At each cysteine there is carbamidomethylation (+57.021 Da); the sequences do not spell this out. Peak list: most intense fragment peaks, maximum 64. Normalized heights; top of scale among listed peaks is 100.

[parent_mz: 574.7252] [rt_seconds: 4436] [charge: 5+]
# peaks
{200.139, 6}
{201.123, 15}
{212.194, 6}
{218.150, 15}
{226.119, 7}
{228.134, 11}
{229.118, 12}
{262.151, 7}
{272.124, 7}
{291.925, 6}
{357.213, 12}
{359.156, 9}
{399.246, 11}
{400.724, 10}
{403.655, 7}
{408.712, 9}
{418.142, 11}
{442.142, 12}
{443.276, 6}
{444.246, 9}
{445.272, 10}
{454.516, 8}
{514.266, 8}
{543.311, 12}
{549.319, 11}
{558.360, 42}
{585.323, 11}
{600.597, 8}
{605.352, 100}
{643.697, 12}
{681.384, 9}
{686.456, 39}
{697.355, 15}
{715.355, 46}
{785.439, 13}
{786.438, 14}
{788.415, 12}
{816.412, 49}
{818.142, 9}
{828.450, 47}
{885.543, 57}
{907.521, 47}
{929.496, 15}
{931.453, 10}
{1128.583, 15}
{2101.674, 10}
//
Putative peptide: GDVSLKDIIDPAFRASWIAQKLNLAK
Probability correct: 90%
Mods: none | Monoisotopic mass: 2868.5862 Da | Error: +1.2 ppm | Explained intensity: 67% | Observed mass: 2868.590 Da | Order taken from the database: G1-V3, L5-D7, P11-A12, F13-I18, A19-Q20, N23-L24, A25-K26
Fragment annotation:
| m/z | ion |
|---|---|
| 200.14 | y2-18 |
| 201.12 | y2-17 |
| 218.15 | y2 |
| 228.13 | int. LN |
| 229.12 | int. DI |
| 272.12 | b3 |
| 357.21 | int. LKD |
| 359.16 | b4 |
| 399.25 | y7-17(2+) |
| 443.28 | y8(2+) |
| 444.25 | int. SLKD |
| 445.27 | y4 |
| 549.32 | y14(3+) |
| 558.36 | y5 |
| 605.35 | y16(3+) |
| 643.70 | y17(3+) |
| 681.38 | y18(3+) |
| 686.46 | y6 |
| 697.36 | b7-18 |
| 715.36 | b7 |
| 828.45 | b8 |
| 885.54 | y8 |
| 907.52 | y16(2+) |

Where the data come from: The material is from Homo sapiens. Sample details: material: urine; method: MStern blot, Q Exactive, 75 min gradient, DDA. Proteolysis was carried out with trypsin. Fragmentation = HCD.